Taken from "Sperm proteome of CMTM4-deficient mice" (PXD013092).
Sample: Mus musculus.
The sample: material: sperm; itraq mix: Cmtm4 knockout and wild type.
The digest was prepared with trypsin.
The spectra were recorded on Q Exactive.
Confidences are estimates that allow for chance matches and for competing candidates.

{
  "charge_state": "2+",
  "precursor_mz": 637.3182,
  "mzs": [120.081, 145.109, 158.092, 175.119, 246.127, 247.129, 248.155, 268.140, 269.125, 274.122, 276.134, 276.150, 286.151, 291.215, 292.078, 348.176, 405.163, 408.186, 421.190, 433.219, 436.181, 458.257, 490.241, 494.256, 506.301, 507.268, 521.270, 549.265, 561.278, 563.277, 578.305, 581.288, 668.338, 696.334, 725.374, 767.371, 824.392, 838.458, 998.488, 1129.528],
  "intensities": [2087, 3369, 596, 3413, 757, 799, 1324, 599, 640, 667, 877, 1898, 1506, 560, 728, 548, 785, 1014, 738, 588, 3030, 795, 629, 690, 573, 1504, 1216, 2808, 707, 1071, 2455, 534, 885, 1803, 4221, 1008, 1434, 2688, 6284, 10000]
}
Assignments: 175.119 = y1, 507.268 = y4, 578.305 = y5, 725.374 = y6, 838.458 = y7, 998.488 = y8, 276.150 = b1, 436.181 = b2, 549.265 = b3, 696.334 = b4, 767.371 = b5, 824.392 = b6, 158.092 = y1-NH3, 286.151 = y2-NH3, 433.219 = y3-NH3, 490.241 = y4-NH3, 561.278 = y5-NH3, 248.155 = a1, 408.186 = a2, 521.270 = a3, 668.338 = a4, 246.127 = C(+57.02)L-CO internal, 274.122 = C(+57.02)L internal, 276.134 = FQ internal, 421.190 = C(+57.02)LF internal, 120.081 = imm. F, 145.109 = whole tag
Interpretation: (+144.10)-MC(+57.02)LFAGFQR
Reliability: 0.99
Theoretical neutral mass: 1272.6229 Da; Mass error: -0.8 ppm; Explained intensity: 73%; Cleavages seen: 7 of 8; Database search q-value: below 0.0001; Organism: Mus musculus; Stretches of unproven order: F7-Q8